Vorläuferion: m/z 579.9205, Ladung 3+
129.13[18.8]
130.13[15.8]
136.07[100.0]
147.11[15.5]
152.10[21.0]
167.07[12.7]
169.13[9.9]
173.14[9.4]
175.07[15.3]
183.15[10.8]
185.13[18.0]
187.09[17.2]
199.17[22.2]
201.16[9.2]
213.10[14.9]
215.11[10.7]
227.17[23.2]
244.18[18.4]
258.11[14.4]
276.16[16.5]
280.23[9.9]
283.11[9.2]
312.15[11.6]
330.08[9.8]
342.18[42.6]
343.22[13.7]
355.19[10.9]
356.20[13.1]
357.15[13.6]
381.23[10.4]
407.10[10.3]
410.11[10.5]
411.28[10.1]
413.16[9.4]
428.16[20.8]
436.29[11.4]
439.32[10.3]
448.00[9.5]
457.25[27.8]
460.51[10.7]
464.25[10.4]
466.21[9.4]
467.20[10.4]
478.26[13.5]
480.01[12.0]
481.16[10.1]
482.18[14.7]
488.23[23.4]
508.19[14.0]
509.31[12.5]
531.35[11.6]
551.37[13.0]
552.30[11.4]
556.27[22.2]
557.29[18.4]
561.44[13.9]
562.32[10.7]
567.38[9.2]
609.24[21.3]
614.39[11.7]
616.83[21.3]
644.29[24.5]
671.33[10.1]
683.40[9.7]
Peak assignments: y1-H2O (129.13) | y1 (147.11) | a2 (199.17) | b2 (227.17) | y2-H2O (258.11) | y2 (276.16) | b3 (342.18) | b4 (439.32) | y4 (488.23) | y6-H3PO4 (644.29)
First choice: LLDPEDVDVSS(ph)PDEK - 90%; alternatively LLDPEDVDVS(ph)SPDEK - 10%
Positional isomers that this scan does not fully resolve.
Mods: phosphorylation on S11; Error: +0.2 ppm; Share of listed intensity explained: 21%; Precursor neutral mass: 1736.740 Da; Order not shown by the fragments: E5-S11, P12-D13

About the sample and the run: This sample is of Mus musculus origin. The mass spectrometer used for acquisition was Orbitrap Fusion Lumos. The fragment scans are low resolution (about ±0.5 m/z).